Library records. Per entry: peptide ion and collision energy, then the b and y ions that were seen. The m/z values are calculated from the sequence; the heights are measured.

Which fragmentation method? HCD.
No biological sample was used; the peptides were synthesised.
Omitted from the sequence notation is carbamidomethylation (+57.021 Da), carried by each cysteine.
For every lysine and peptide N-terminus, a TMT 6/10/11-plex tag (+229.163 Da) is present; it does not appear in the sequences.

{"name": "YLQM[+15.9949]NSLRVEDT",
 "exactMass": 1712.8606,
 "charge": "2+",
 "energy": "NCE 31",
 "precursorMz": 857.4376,
 "msms": [[235.092, 2, "y2"], [393.234, 60, "b1"], [506.318, 38, "b2"], [619.305, 5, "y5"], [626.339, 12, "b8(2+)"], [634.376, 36, "b3"], [675.874, 2, "b9(2+)"], [732.389, 10, "y6"], [740.395, 19, "b10(2+)"], [781.412, 10, "b4"], [797.908, 100, "b11(2+)"], [819.421, 10, "y7"], [895.455, 5, "b5"], [933.464, 12, "y8"], [982.487, 5, "b6"], [1080.499, 2, "y9"], [1095.571, 5, "b7"], [1208.558, 5, "y10"], [1321.642, 7, "y11"]]}

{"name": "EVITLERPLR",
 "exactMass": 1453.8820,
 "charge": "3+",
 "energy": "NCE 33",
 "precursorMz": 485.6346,
 "msms": [[175.119, 81, "y1"], [271.182, 59, "y4(2+)"], [359.213, 30, "b1"], [385.256, 57, "y3"], [442.769, 9, "y7(2+)"], [458.281, 100, "b2"], [499.311, 11, "y8(2+)"], [535.824, 32, "b7(2+)"], [548.846, 40, "y9(2+)"], [571.365, 69, "b3"], [584.350, 7, "b8(2+)"], [640.892, 57, "b9(2+)"], [672.413, 59, "b4"], [785.497, 10, "b5"], [914.540, 14, "b6"]]}

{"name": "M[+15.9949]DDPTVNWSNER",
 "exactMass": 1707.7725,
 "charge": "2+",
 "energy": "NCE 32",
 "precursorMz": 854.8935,
 "msms": [[175.119, 12, "y1"], [304.162, 2, "y2"], [377.206, 3, "b1"], [418.204, 2, "y3"], [492.233, 6, "b2"], [505.237, 3, "y4"], [607.260, 24, "b3"], [691.316, 3, "y5"], [805.360, 8, "y6"], [904.428, 6, "y7"], [1005.475, 1, "y8"], [1018.471, 3, "b7"], [1102.528, 100, "y9"], [1204.551, 1, "b8"], [1217.555, 14, "y10"], [1332.582, 6, "y11"], [1534.668, 1, "b11"]]}

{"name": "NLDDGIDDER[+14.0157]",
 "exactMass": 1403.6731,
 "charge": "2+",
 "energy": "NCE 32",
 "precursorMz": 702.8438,
 "msms": [[189.135, 20, "y1"], [318.177, 100, "y2"], [344.213, 11, "b1"], [433.204, 18, "y3"], [457.297, 6, "b2"], [548.231, 1, "y4"], [572.324, 19, "b3"], [687.351, 34, "b4"], [718.337, 28, "y6"], [744.373, 7, "b5"], [833.364, 12, "y7"], [857.457, 6, "b6"], [948.391, 4, "y8"], [972.484, 13, "b7"], [1061.475, 5, "y9"], [1087.510, 43, "b8"], [1216.553, 7, "b9"]]}

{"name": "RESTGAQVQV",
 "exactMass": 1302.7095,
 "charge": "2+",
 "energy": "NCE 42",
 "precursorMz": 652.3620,
 "msms": [[118.086, 4, "y1"], [246.145, 6, "y2"], [380.711, 6, "b5(2+)"], [386.271, 4, "b1"], [416.230, 14, "b6(2+)"], [480.259, 100, "b7(2+)"], [515.314, 2, "b2"], [529.793, 13, "b8(2+)"], [593.823, 6, "b9(2+)"], [760.415, 4, "b5"], [831.452, 16, "b6"], [959.511, 23, "b7"], [1058.579, 3, "b8"]]}

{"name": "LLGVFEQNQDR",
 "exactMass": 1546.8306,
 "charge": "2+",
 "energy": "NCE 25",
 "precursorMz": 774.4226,
 "msms": [[175.119, 100, "y1"], [290.146, 3, "y2"], [343.254, 70, "b1"], [456.338, 51, "b2"], [513.360, 17, "b3"], [532.247, 4, "y4"], [612.428, 33, "b4"], [660.306, 29, "y5"], [789.349, 6, "y6"], [888.539, 34, "b6"], [936.417, 22, "y7"], [1016.598, 12, "b7"], [1035.485, 9, "y8"], [1092.507, 43, "y9"], [1130.641, 7, "b8"], [1205.591, 56, "y10"], [1258.699, 4, "b9"], [1373.726, 43, "b10"]]}

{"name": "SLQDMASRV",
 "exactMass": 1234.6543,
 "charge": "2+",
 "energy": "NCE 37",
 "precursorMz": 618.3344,
 "msms": [[118.086, 1, "y1"], [274.187, 3, "y2"], [317.202, 21, "b1"], [361.219, 2, "y3"], [430.286, 15, "b2"], [432.257, 3, "y4"], [558.345, 14, "b3"], [559.795, 30, "b8(2+)"], [563.297, 67, "y5"], [673.372, 100, "b4"], [678.324, 6, "y6"], [804.412, 21, "b5"], [806.383, 8, "y7"], [875.449, 16, "b6"], [919.467, 11, "y8"], [962.481, 9, "b7"]]}